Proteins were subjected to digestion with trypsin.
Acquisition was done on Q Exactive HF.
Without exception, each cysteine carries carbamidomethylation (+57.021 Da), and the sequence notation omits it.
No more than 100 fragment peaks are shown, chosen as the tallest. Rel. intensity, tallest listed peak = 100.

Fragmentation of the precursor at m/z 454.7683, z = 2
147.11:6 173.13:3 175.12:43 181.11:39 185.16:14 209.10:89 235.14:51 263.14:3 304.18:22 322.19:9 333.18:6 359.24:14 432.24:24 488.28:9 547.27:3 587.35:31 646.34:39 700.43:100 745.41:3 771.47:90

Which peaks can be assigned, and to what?
y1 175.12; y3 359.24; y4 488.28; y5 587.35; y6 700.43; y7 771.47; b2 209.10; b3 322.19; b3-H2O 304.18; a2 181.11

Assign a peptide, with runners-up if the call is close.
HALVEALR
Est. probability: 99%

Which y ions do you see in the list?
y1, y3, y4, y5, y6 and y7.

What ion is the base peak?
Peak at m/z 700.43, assigned y6: the last 6 residues (LVEALR), charge 1+.

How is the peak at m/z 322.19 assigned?
That's b3 at m/z 322.19, in other words the first 3 residues (HAL), charge 1+.